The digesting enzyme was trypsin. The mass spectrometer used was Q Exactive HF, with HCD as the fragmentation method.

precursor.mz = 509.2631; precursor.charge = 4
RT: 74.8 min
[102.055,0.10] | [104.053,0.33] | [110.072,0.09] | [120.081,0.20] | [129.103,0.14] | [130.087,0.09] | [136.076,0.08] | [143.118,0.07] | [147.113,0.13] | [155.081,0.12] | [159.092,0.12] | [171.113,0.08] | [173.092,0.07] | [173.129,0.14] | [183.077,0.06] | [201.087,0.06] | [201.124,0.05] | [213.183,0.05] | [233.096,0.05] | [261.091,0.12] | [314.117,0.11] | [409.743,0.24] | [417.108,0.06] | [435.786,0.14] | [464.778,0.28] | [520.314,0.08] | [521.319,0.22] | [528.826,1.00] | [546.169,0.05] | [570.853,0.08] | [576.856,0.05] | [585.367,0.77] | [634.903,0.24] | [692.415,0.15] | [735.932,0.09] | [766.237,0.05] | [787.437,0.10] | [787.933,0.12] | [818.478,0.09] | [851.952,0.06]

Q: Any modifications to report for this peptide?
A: No, none to report.

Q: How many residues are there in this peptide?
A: Its length is 17 residues.

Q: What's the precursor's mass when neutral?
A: Mass (neutral) 2033.023 Da, computed as (m/z − 1.00728) × 4.

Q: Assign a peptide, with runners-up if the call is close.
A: EAMECSDVIWQRGLLRK (0.99)

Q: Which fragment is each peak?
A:
y1 +K 147.113
y7^2 435.786
y8^2 +W 528.826
y9^2 +I 585.367
y10^2 +V 634.903
y11^2 +D 692.415
y12^2 +S 735.932
y13^2 +C 787.437
y14^2 +E 851.952
b2 +EA 201.087
b7 766.237
y1-H2O 129.103
y1-NH3 130.087
y8-NH3^2 520.314
y9-NH3^2 576.856
b2-H2O 183.077
b3-H2O 314.117
b5-H2O 546.169
a1 102.055
a2 173.092
internal GL-CO 143.118
internal GL 171.113
internal ME-CO 233.096
internal ME 261.091
Imm-M 104.053
Imm-W 159.092
y13^2+i 787.933

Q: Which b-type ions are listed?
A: b2 and b7.